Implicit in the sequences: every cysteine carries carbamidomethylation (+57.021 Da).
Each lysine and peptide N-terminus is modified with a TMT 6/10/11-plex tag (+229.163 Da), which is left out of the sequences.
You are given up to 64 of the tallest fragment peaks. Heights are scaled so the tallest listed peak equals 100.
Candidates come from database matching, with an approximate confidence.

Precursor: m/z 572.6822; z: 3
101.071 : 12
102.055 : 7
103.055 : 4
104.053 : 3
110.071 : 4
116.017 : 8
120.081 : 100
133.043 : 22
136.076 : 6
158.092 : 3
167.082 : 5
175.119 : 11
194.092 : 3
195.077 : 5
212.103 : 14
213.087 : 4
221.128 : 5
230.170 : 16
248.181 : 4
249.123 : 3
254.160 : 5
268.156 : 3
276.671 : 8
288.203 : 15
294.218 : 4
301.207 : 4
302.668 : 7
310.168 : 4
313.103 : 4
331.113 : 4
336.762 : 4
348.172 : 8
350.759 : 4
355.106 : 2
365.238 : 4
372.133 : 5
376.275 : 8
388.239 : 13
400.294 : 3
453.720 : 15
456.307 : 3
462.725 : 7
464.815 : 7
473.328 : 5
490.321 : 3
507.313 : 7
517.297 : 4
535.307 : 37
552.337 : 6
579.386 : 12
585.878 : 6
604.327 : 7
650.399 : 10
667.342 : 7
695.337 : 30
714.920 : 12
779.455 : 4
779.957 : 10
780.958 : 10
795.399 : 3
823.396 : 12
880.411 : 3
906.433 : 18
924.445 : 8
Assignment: KIVELEEELR
How sure: good
Error: +0.8 ppm; Backbone bonds with an ion: 8 of 9; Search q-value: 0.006; Neutral mass: 1715.025 Da; Specificity: one end was not made by the enzyme
Fragment annotation:
* 102.055 = Imm-E
* 158.092 = y1-NH3
* 175.119 = y1
* 230.170 = whole tag
* 288.203 = y2
* 294.218 = b1(2+)
* 350.759 = b2(2+)
* 400.294 = b3(2+)
* 464.815 = b4(2+)
* 585.878 = b6(2+)
* 650.399 = b7(2+)
* 714.920 = b8(2+)

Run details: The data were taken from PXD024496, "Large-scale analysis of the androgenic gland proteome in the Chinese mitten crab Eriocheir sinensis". Species: Eriocheir sinensis. The protease here was trypsin. Recorded with HCD fragmentation (instrument: Q Exactive HF).